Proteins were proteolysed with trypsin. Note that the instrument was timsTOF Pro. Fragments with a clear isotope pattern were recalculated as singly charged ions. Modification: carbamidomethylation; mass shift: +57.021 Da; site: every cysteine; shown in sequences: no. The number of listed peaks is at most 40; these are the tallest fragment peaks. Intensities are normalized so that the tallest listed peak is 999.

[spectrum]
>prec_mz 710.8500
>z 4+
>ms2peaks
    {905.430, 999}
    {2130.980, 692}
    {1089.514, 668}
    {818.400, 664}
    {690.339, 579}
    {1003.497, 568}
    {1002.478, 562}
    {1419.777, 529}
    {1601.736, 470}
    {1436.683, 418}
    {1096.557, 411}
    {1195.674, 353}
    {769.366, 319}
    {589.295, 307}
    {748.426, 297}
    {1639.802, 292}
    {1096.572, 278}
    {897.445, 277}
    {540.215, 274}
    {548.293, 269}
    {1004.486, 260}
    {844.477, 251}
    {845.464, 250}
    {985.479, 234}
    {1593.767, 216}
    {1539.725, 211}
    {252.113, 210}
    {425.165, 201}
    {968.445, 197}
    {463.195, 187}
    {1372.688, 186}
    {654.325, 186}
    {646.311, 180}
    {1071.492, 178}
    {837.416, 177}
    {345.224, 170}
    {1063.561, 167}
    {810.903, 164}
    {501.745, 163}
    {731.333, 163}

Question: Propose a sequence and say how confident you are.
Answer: HNPNFKPLFPDETTLSPSQTEDVAR
Certainty: very strong

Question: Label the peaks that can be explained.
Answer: 252.11 [b2]; 345.22 [y3]; 501.75 [y9++]; 548.29 [b9++]; 589.30 [y5]; 654.33 [b11++]; 690.34 [y6]; 769.37 [b13++]; 810.90 [b14-H2O++]; 818.40 [y7]; 905.43 [y8]; 1002.48 [y9]; 1003.50 [y18++]; 1071.49 [y10-H2O]; 1089.51 [y10]; 1436.68 [b12]

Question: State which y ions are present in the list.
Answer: y3, y5, y6, y7, y8, y9, y10 and y18.